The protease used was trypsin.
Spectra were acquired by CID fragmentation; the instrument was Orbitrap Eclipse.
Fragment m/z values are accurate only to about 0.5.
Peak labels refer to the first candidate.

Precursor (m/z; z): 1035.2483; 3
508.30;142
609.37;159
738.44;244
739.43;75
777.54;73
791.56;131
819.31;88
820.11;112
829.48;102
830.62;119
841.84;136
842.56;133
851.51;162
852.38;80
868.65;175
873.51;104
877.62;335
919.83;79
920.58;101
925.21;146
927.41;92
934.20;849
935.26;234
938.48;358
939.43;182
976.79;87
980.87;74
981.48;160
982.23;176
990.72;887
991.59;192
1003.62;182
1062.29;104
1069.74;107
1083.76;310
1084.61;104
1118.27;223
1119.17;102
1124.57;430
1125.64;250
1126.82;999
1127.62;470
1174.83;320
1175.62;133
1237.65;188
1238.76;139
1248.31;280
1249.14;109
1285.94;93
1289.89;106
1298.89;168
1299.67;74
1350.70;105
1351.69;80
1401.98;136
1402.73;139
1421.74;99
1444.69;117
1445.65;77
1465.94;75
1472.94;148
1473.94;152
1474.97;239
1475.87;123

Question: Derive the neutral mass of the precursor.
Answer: 3102.723 Da, from (m/z − 1.00728) × 3.

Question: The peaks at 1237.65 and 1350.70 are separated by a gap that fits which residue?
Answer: Observed 113.05, residue mass 113.08, matched to leucine or isoleucine (L/I).

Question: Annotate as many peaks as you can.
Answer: 508.30 is y2 +GK[+304.2071] | 609.37 is y3 +T | 738.44 is y4 +E | 851.51 is y5 +I | 938.48 is y6 +S | 1124.57 is y7 +W | 1237.65 is y8 +L | 1350.70 is y9 +L | 1421.74 is y10 +A | 830.62 is y12 2+ +HT | 1285.94 is y22 2+ | 829.48 is b5 | 1444.69 is b12 | 791.56 is b13 2+ +H | 841.84 is b14 2+ +T | 877.62 is b15 2+ +A | 934.20 is b16 2+ +L | 990.72 is b17 2+ +L | 1083.76 is b18 2+ +W | 1126.82 is b19 2+ +S | 1248.31 is b21 2+ +IE | 1298.89 is b22 2+ +T | 868.65 is b15-H2O 2+ | 925.21 is b16-H2O 2+ | 1118.27 is b19-H2O 2+ | 1174.83 is b20-H2O 2+ | 1289.89 is b22-H2O 2+ | 981.48 is b17-H2O 2+ or b7-H2O | 739.43 is y4 isotope | 852.38 is y5 isotope | 939.43 is y6 isotope | 1125.64 is y7 isotope | 1238.76 is y8 isotope | 1351.69 is y9 isotope | 1445.65 is b12 isotope

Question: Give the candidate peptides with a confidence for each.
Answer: [+304.2071]-TQPVVLGTASADHTALLWSIETGK[+304.2071] - 0.99